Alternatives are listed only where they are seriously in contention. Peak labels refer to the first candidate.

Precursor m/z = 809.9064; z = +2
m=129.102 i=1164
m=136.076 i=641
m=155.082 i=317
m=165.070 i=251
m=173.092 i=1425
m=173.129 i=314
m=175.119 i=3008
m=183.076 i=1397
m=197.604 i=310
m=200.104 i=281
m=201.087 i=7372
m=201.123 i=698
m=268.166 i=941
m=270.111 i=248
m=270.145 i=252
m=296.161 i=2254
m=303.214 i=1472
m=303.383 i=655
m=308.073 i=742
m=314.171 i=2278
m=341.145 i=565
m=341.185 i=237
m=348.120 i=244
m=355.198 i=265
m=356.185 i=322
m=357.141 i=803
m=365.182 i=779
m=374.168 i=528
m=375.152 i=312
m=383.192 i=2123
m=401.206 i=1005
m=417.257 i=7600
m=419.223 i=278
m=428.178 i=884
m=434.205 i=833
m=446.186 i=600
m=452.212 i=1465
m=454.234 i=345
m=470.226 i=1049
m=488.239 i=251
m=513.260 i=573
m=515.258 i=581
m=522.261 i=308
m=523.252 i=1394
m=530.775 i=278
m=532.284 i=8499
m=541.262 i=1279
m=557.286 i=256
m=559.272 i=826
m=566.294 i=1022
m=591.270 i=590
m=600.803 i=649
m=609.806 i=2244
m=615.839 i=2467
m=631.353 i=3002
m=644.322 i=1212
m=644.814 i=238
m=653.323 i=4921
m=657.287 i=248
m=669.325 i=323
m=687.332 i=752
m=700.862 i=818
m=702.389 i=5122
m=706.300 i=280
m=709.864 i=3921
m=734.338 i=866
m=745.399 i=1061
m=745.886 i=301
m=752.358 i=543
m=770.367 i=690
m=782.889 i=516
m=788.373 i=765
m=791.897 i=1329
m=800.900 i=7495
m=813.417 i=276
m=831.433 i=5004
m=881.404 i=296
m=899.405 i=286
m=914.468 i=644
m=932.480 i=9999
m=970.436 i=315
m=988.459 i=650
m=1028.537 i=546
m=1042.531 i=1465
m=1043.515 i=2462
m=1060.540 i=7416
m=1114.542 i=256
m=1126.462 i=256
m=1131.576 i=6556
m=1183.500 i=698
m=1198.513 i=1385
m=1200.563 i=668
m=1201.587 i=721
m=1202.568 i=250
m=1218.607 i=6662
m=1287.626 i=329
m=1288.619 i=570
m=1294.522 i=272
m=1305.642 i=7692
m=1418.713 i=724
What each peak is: a2 (173.092); internal-LS-CO (173.129); y1 (175.119); b2-H2O (183.076); internal-AQ (200.104); b2 (201.087); internal-LS (201.123); b3-H2O (296.161); y2 (303.214); b3 (314.171); internal-SSAQ (374.168); b4-H2O (383.192); b4 (401.206); y3 (417.257); b5-H2O (470.226); b5 (488.239); y4-NH3 (515.258); y9-NH3++ (522.261); y9++ (530.775); y4 (532.284); b6-H2O (541.262); y10-H2O++ (557.286); b6 (559.272); y10++ (566.294); y11-H2O++ (600.803); y11++ (609.806); y5 (631.353); y12-H2O++ (644.322); y12-NH3++ (644.814); y12++ (653.323); b7-H2O (669.325); b7 (687.332); y13-H2O++ (700.862); y6 (702.389); y13++ (709.864); b8-H2O (770.367); b8 (788.373); prec-H2O++ (800.900); y7-H2O (813.417); y7 (831.433); b9-H2O (899.405); y8-H2O (914.468); y8 (932.480); b10 (988.459); y9-H2O (1042.531); y9-NH3 (1043.515); y9 (1060.540); y10-NH3 (1114.542); y10 (1131.576); y11-NH3 (1201.587); y11 (1218.607); y12-H2O (1287.626); y12-NH3 (1288.619); y12 (1305.642); y13 (1418.713)
What it could be:
- EALSSAQTEAVN(deam)NKR, 99%
Mods: deamidation on N12
Calculated mass: 1617.7958 Da
Intensity explained: 82%
Bonds covered: 13 of 14

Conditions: Digestion: trypsin. Precursors were fragmented using HCD.